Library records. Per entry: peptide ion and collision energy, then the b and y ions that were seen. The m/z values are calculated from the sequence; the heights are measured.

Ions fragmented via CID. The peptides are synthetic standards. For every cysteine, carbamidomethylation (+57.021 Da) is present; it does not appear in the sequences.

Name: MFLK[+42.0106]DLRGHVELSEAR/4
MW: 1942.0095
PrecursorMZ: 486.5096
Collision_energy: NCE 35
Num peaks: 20
246.156 50 y2+
279.116 60 b2+
392.200 10 b3+
402.217 10 y7++
422.902 709 y11+++
456.908 60 b11+++
462.231 30 y4+
517.946 110 y13+++
555.641 989 y14+++
566.628 10 b14+++
570.803 20 b9++
575.315 50 y5+
604.664 999 y15+++
620.337 10 b10++
677.333 120 b5+
684.858 20 b11++
691.363 10 y12++
704.357 20 y6+
776.416 20 y13++
784.916 10 b13++

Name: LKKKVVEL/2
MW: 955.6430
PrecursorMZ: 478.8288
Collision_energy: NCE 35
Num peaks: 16
242.186 170 b2+
261.145 40 y2+
348.760 100 b6++
358.239 10 y6++
360.213 30 y3+
370.281 30 b3+
413.281 999 b7++
422.287 689 y7++
459.281 20 y4+
498.376 30 b4+
587.376 150 y5+
597.445 80 b5+
696.513 250 b6+
715.471 869 y6+
825.556 70 b7+
843.566 60 y7+

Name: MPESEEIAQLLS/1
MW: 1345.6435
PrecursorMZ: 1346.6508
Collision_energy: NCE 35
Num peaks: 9
574.218 10 b5+
703.260 60 b6+
773.440 20 y7+
816.344 120 b7+
887.382 110 b8+
902.483 50 y8+
1015.440 380 b9+
1128.524 839 b10+
1241.608 999 b11+

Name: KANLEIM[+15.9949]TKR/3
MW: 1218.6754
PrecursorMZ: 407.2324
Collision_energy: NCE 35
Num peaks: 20
175.119 89 y1+
200.139 55 b2+
202.634 11 y3++
276.152 78 y4++
278.658 33 b5++
303.214 33 y2+
314.182 33 b3+
332.694 522 y5++
335.200 33 b6++
427.266 44 b4+
453.758 111 y7++
459.242 33 b8++
510.779 411 y8++
523.289 22 b9++
546.298 999 y9++
551.297 211 y4+
556.309 211 b5+
664.381 55 y5+
669.393 67 b6+
793.424 22 y6+

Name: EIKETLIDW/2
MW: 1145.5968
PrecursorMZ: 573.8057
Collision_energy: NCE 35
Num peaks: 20
205.097 465 y1+
243.134 105 b2+
250.639 35 b4++
320.124 999 y2+
357.705 35 b6++
371.229 23 b3+
414.247 46 b7++
433.208 256 y3+
452.742 58 y7++
471.761 116 b8++
500.271 197 b4+
509.284 418 y8++
546.292 569 y4+
601.319 58 b5+
647.340 46 y5+
714.403 93 b6+
776.383 35 y6+
827.487 302 b7+
904.477 128 y7+
942.514 407 b8+

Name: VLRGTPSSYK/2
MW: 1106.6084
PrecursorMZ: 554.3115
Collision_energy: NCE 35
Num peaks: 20
213.160 67 b2+
310.176 333 y2+
341.674 44 y6++
369.261 155 b3+
397.208 200 y3+
399.727 67 b8++
426.282 44 b4+
448.235 89 y8++
481.259 200 b9++
484.240 89 y4+
504.777 89 y9++
527.330 777 b5+
581.293 355 y5+
624.383 22 b6+
682.341 22 y6+
711.415 289 b7+
739.362 222 y7+
798.447 866 b8+
895.463 44 y8+
961.510 999 b9+

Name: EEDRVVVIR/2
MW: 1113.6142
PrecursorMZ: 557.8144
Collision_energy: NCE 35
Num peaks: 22
175.119 270 y1+
243.674 20 y4++
259.092 20 b2+
288.203 290 y2+
315.148 10 b5++
364.682 20 b6++
371.258 789 y6++
374.119 40 b3+
387.271 180 y3+
414.217 30 b7++
428.772 999 y7++
470.759 50 b8++
486.340 240 y4+
493.293 519 y8++
530.221 270 b4+
585.408 180 y5+
629.289 40 b5+
728.357 60 b6+
741.509 70 y6+
827.426 380 b7+
940.510 290 b8+
985.579 140 y8+

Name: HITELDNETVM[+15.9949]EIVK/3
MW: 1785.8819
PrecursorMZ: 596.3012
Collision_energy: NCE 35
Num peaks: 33
244.658 31 y4++
246.181 154 y2+
251.150 77 b2+
297.666 15 b5++
318.175 15 y5++
352.198 15 b3+
355.179 46 b6++
359.265 92 y3+
367.709 138 y6++
412.201 77 b7++
418.233 307 y7++
476.722 738 b8++
481.241 138 b4+
482.755 108 y8++
488.308 154 y4+
527.246 476 b9++
539.776 154 y9++
576.780 261 b10++
635.343 630 y5+
650.298 123 b11++
709.352 353 b6+
714.819 184 b12++
718.353 31 y12++
734.412 630 y6+
768.877 15 y13++
771.361 323 b13++
820.895 999 b14++
823.394 246 b7+
825.419 31 y14++
835.459 692 y7+
952.437 184 b8+
964.502 61 y8+
1053.485 61 b9+

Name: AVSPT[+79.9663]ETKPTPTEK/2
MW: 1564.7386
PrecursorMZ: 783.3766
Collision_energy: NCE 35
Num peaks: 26
258.145 50 b3+
400.729 10 y7++
451.253 20 y8++
474.256 170 y4+
515.774 30 y9++
536.212 10 b5+
575.304 10 y5+
606.281 999 y10++
645.802 40 b12++
654.808 310 y11++
665.254 70 b6+
672.356 480 y6+
698.324 559 y12++
710.324 30 b13++
747.858 110 y13++
766.302 250 b7+
800.451 130 y7+
894.397 130 b8+
901.499 140 y8+
1030.542 100 y9+
1092.497 30 b10+
1211.556 30 y10+
1290.598 30 b12+
1308.608 20 y11+
1395.640 10 y12+
1419.640 30 b13+

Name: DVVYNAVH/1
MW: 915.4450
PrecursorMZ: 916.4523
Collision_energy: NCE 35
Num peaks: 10
314.171 70 b3+
326.182 60 y3+
440.225 90 y4+
477.234 60 b4+
591.277 50 b5+
603.289 270 y5+
662.314 999 b6+
702.357 170 y6+
761.383 480 b7+
801.425 160 y7+

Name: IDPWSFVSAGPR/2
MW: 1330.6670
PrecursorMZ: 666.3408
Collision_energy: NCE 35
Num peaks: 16
329.193 30 y3+
400.230 20 y4+
487.262 60 y5+
512.250 10 b4+
552.285 999 y10++
586.331 50 y6+
599.282 30 b5+
609.799 30 y11++
733.399 40 y7+
746.351 30 b6+
820.431 80 y8+
845.419 40 b7+
932.451 10 b8+
1003.488 20 b9+
1006.510 10 y9+
1103.563 20 y10+